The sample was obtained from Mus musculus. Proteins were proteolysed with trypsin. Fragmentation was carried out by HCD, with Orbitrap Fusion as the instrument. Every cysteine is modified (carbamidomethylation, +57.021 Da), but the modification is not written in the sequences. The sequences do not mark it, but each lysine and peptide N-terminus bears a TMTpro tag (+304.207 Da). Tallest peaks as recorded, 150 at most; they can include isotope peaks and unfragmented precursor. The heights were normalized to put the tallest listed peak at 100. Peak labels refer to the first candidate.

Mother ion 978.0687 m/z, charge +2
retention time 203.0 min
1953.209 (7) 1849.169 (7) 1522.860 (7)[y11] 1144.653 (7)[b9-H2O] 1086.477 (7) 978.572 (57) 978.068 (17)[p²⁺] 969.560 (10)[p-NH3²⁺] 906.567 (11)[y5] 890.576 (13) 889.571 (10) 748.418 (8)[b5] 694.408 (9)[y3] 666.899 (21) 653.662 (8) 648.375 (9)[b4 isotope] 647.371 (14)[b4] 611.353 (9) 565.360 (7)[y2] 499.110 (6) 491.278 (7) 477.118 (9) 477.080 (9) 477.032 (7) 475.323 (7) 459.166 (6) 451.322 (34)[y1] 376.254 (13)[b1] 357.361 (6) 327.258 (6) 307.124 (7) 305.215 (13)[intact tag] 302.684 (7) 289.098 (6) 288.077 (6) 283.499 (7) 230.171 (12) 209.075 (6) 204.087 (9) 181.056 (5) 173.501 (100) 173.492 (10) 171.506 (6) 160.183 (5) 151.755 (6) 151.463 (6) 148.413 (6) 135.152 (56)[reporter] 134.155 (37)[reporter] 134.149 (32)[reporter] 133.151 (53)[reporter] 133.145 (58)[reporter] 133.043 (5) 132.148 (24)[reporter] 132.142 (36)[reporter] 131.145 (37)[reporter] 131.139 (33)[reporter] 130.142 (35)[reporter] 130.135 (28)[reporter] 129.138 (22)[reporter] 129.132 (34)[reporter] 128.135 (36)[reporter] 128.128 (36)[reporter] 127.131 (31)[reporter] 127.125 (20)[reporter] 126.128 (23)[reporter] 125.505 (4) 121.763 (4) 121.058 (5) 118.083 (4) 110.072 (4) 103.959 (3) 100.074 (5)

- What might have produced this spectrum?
  AGVN[Deamidated]TVTTLVENK (confidence 0.98)

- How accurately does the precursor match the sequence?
  The theoretical value, m/z 978.0689, yields a relative error of -0.2 ppm.

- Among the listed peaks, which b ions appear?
  b1, b4 and b5.